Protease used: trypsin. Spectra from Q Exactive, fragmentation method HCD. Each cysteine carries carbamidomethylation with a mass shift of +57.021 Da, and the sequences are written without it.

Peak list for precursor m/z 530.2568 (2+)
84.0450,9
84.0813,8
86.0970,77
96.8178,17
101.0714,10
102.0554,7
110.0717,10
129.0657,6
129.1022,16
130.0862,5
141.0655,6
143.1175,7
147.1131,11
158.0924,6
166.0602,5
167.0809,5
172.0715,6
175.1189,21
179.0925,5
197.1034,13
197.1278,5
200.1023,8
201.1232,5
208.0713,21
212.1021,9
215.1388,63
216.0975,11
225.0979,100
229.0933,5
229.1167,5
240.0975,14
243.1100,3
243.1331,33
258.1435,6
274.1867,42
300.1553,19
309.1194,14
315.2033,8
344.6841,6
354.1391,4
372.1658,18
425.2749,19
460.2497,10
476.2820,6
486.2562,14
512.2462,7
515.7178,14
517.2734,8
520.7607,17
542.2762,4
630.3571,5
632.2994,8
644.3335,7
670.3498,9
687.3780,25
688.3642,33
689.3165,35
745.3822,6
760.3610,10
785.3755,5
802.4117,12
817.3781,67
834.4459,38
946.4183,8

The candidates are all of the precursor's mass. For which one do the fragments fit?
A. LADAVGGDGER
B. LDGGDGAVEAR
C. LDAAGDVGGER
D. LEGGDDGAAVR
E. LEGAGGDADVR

Answer: E (LEGAGGDADVR). Looking at matched b and y ions, we get 5 for A, 3 for B, 8 for C, 7 for D and 10 for E.

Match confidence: confident, 99%
Peak identities:
- 175.12: y1
- 274.19: y2
- 460.25: y4
- 632.30: y6
- 689.32: y7
- 760.36: y8
- 817.38: y9
- 946.42: y10
- 243.13: b2
- 300.16: b3
- 158.09: y1-NH3
- 372.17: y8-NH3^2
- 215.14: a2
- 101.07: internal-GA-CO
- 129.07: internal-GA
- 243.11: internal-GAGG
- 84.05: imm E-H2O
- 86.10: imm L/I
- 102.06: imm E